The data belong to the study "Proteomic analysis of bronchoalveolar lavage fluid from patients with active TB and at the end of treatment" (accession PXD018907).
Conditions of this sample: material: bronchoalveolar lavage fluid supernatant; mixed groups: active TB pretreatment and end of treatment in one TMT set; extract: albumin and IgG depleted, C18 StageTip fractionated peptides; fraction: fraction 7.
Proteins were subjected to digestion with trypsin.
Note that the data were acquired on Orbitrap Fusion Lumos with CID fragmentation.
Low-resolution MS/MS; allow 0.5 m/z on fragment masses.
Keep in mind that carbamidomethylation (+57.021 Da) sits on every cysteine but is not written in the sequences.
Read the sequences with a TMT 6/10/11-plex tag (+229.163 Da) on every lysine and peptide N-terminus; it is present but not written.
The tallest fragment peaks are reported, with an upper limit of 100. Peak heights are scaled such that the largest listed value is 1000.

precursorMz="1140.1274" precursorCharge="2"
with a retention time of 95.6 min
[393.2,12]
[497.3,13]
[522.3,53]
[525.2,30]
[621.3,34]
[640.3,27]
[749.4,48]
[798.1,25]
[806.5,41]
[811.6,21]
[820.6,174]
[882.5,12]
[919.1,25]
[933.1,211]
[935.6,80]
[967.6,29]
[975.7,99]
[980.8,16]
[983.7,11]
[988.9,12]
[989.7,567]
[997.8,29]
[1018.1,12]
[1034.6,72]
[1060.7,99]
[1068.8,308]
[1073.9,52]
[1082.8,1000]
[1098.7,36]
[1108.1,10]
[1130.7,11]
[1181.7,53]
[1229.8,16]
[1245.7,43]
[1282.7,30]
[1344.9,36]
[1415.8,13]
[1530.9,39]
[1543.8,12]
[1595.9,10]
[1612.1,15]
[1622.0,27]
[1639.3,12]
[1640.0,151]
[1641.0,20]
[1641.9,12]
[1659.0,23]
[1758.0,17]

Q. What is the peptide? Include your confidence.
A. YEVQGEVFTKPQLWP 0.99

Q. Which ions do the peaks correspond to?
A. 522.3 is b2, 525.2 is y4-H2O, 621.3 is b3, 640.3 is y5, 749.4 is b4, 806.5 is b5, 820.6 is b10^2, 933.1 is b12^2, 935.6 is b6, 989.7 is b13^2, 997.8 is y6, 1034.6 is b7, 1082.8 is b14^2, 1098.7 is y7, 1181.7 is b8, 1245.7 is y8, 1282.7 is b9, 1344.9 is y9, 1530.9 is y11, 1622.0 is b10-H2O, 1640.0 is b10, 1659.0 is y12

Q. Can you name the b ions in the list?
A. b2, b3, b4, b5, b6, b7, b8, b9, b10, b12, b13 and b14.

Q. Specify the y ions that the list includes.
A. y5, y6, y7, y8, y9, y11 and y12.

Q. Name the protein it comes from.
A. C-reactive protein (CRP, P02741), residues 210 to 224.